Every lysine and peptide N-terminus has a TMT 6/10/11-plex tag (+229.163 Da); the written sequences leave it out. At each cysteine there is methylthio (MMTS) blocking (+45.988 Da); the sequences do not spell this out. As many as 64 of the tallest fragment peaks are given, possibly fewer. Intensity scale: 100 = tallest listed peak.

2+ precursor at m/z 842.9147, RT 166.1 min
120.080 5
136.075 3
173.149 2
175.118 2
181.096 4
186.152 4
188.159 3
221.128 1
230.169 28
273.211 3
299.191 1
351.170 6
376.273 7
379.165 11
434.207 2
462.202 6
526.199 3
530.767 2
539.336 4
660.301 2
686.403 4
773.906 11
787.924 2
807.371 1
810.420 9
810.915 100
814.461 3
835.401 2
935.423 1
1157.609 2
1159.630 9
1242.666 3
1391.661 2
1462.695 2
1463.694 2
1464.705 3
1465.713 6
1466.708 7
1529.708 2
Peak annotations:
  376.27 y1 +K
  539.34 y2 +Y
  686.40 y3 +F
  814.46 y4 +Q
  1159.63 y7 +PTF
  379.17 b1 +C
  526.20 b2 +M(ox)
  1242.67 y8-CH4SO
  462.20 b2-CH4SO
  660.30 b4-CH4SO
  807.37 b5-CH4SO
  935.42 b6-CH4SO
  351.17 a1
  810.92 p-CH4SO 2+
  120.08 imm F
  136.08 imm Y
  230.17 whole tag
Candidate: CM(ox)PTFQFYK (almost certain, 99%)
Mods: oxidation on M2 | Formula: C72[13C]8H119N13[15N]2O18S3 | Explained intensity: 73% | Bonds covered: 6 of 8 | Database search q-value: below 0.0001 | Measured neutral mass: 1683.815 Da

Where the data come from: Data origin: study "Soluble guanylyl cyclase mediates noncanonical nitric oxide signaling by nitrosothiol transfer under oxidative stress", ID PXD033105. The study covers Mus musculus and Rattus norvegicus. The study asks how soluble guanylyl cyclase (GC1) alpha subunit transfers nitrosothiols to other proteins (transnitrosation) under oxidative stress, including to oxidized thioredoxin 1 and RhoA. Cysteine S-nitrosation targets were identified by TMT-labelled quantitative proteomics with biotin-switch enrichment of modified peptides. Proteins digested with trypsin, TMT 10-plex labelled, pooled, high-pH RP fractionated; biotinylated (formerly S-nitrosated) peptides enriched by avidin affinity; nano-LC C18 on Orbitrap, data-dependent CID MS/MS. Digestion: trypsin. The experiment used Q Exactive HF as its mass spectrometer.